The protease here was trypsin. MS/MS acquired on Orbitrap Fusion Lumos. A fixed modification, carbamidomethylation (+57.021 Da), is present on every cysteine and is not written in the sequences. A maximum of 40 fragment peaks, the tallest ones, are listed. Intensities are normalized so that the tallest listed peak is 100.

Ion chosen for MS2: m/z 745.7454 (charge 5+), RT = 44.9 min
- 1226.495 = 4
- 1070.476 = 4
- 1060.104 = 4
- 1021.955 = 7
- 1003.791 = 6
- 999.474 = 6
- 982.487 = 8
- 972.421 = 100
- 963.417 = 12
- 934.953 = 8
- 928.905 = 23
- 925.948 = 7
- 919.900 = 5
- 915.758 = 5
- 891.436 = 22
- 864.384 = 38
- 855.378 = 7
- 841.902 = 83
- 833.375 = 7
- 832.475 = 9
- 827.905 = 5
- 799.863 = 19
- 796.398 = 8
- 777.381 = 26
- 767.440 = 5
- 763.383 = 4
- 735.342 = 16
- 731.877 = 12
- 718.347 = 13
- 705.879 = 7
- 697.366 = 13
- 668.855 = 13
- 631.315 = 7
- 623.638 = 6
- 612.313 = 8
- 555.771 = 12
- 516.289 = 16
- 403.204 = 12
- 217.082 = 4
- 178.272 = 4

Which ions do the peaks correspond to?
  403.204 y3 +NNR
  516.289 y4 +I
  631.315 y5 +D
  718.347 y6 +S
  833.375 y7 +D
  735.342 y12^2+
  799.863 y13^2+ +E
  864.384 y14^2+ +E
  928.905 y15^2+ +E
  972.421 y16^2+ +S
  1021.955 y17^2+ +V
  555.771 b10^2+
  612.313 b11^2+ +I
  668.855 b12^2+ +L
  697.366 b13^2+ +G
  777.381 b14^2+ +C
  841.902 b15^2+ +E
  891.436 b16^2+ +V
  934.953 b17^2+ +S
  623.638 b17^3+
  999.474 b18^2+ +E
  915.758 b24^3+
  1070.476 b28^3+
  963.417 y8-NH3
  855.378 y14-H2O^2+
  919.900 y15-H2O^2+
  925.948 b17-H2O^2+
  217.082 internal-SE

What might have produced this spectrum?
KSALCGEQVHILGCEVSEEEFREGFDSDINNR [very strong, 99%]

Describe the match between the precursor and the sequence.
The computed m/z is 745.7451; the error is therefore +0.3 ppm.

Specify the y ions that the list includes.
y3, y4, y5, y6, y7, y12, y13, y14, y15, y16 and y17.